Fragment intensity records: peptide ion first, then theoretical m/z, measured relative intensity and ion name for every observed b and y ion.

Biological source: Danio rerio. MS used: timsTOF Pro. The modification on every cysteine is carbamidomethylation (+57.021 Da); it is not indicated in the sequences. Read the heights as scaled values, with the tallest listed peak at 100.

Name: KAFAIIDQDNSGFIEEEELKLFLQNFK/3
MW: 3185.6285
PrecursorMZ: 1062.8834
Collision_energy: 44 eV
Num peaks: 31
294.181 13 y2
347.208 7 b3
408.224 100 y3
418.245 40 b4
519.311 25 y8++
531.329 19 b5
536.283 21 y4
575.853 20 y9++
630.815 31 b12++
644.413 27 b6
649.367 29 y5
704.349 31 b13++
704.895 41 y11++
759.440 27 b7
769.417 36 y12++
796.435 41 y6
833.938 30 y13++
887.499 15 b8
889.933 27 b16++
890.480 39 y14++
909.519 7 y7
954.455 26 b17++
1002.525 16 b9
1037.614 30 y8
1093.062 10 y18++
1116.568 7 b10
1196.108 18 b21++
1214.605 26 y20++
1326.184 32 b23++
1328.661 19 y22++
1520.774 18 b14

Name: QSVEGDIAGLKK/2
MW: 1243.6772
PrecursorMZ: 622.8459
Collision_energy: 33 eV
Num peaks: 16
216.098 28 b2
275.208 12 y2
315.166 29 b3
444.209 6 b4
445.313 43 y4
501.230 30 b5
516.350 24 y5
616.257 21 b6
629.434 73 y6
744.461 42 y7
801.483 100 y8
930.525 10 y9
970.484 6 b10
1029.594 37 y10
1098.579 7 b11
1116.626 6 y11

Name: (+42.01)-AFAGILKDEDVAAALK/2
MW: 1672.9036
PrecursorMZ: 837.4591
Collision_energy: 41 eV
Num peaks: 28
260.197 8 y2
261.123 19 b2
331.234 8 y3
332.160 23 b3
389.182 100 b4
402.271 6 y4
473.308 10 y5
502.266 38 b5
572.377 8 y6
615.350 10 b6
687.404 2 y7
743.445 1 b7
816.446 3 y8
858.472 7 b8
931.473 44 y9
987.515 1 b9
1059.568 22 y10
1102.542 14 b10
1172.652 31 y11
1201.610 7 b11
1272.647 5 b12
1285.736 5 y12
1342.758 7 y13
1343.684 3 b13
1413.795 6 y14
1414.721 3 b14
1527.805 4 b15
1560.863 2 y15

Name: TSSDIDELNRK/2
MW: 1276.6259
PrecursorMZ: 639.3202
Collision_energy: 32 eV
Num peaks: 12
391.146 88 b4
417.257 24 y3
504.230 71 b5
530.341 39 y4
619.257 85 b6
659.383 64 y5
748.300 32 b7
774.410 32 y6
887.495 19 y7
975.427 19 b9
1002.521 100 y8
1089.553 54 y9

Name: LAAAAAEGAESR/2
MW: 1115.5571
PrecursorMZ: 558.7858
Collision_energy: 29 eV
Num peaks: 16
256.166 35 b3
262.151 49 y2
327.203 75 b4
391.194 60 y3
398.240 25 b5
462.231 21 y4
469.277 47 b6
519.252 100 y5
598.320 51 b7
648.295 86 y6
655.341 41 b8
719.332 72 y7
790.369 96 y8
861.406 12 y9
932.443 40 y10
1003.480 22 y11

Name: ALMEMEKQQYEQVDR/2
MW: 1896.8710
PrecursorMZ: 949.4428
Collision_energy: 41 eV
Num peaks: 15
290.146 50 y2
316.169 76 b3
389.214 39 y3
445.212 41 b4
517.273 19 y4
576.252 22 b5
646.315 85 y5
705.295 43 b6
809.379 48 y6
937.437 100 y7
961.448 43 b8
1065.496 48 y8
1089.507 83 b9
1193.591 54 y9
1453.674 43 y11

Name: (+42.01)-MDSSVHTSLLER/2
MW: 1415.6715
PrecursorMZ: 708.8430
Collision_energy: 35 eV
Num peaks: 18
289.085 100 b2
304.162 20 y2
376.117 19 b3
417.246 24 y3
463.149 5 b4
530.330 17 y4
562.218 27 b5
617.362 42 y5
699.277 60 b6
718.409 57 y6
800.324 29 b7
855.468 56 y7
887.356 12 b8
954.537 39 y8
1000.440 20 b9
1041.569 18 y9
1128.601 13 y10
1242.567 13 b11

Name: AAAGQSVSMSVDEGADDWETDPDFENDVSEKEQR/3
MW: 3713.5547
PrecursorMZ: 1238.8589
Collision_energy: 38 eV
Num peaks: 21
399.199 27 b5
432.220 100 y3
486.231 27 b6
552.768 51 y9++
585.299 26 b7
672.331 24 b8
690.823 54 y11++
748.337 23 y12++
776.390 13 y6
796.863 50 y13++
803.372 56 b9
854.376 71 y14++
890.404 11 b10
904.900 60 y15++
969.422 63 y16++
989.472 11 b11
990.485 73 y8
1062.461 45 y17++
1233.542 27 b13
1241.517 60 y21++
1456.602 43 y25++

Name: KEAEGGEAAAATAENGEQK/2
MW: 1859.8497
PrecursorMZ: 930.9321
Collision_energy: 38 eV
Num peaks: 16
258.145 54 b2
404.214 82 y3
458.225 36 b4
461.235 72 y4
575.278 16 y5
701.310 100 b7
704.321 71 y6
772.347 42 b8
775.358 14 y7
843.384 45 b9
914.421 17 b10
1018.480 49 y10
1089.517 26 y11
1157.543 12 b13
1286.586 36 b14
1403.640 17 y15

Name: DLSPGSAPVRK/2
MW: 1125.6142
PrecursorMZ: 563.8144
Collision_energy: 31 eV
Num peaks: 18
229.118 8 b2
303.214 2 y2
316.150 10 b3
402.282 2 y3
413.203 1 b4
470.225 2 b5
499.335 33 y4
557.257 1 b6
570.372 14 y5
628.294 2 b7
657.404 25 y6
714.426 60 y7
725.346 1 b8
811.478 100 y8
824.415 1 b9
898.510 24 y9
980.516 1 b10
1011.595 1 y10

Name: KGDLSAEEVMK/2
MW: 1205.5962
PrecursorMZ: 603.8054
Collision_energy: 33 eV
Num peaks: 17
278.153 58 y2
301.151 53 b3
377.222 35 y3
414.235 15 b4
501.267 61 b5
506.264 50 y4
572.304 90 b6
635.307 40 y5
701.346 61 b7
706.344 15 y6
793.376 81 y7
830.389 69 b8
906.460 16 y8
929.457 100 b9
1021.487 29 y9
1060.498 40 b10
1078.509 42 y10

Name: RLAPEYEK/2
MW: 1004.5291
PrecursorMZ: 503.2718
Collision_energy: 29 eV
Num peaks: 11
270.192 10 b2
276.155 9 y2
341.230 14 b3
438.282 6 b4
439.219 19 y3
567.325 100 b5
568.261 9 y4
665.314 18 y5
730.388 57 b6
736.351 7 y6
859.431 22 b7

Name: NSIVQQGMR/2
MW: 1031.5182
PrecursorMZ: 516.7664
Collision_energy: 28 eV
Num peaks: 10
306.159 14 y2
315.166 28 b3
363.181 61 y3
414.235 13 b4
491.239 37 y4
542.293 27 b5
619.298 100 y5
718.366 97 y6
831.451 30 y7
918.483 13 y8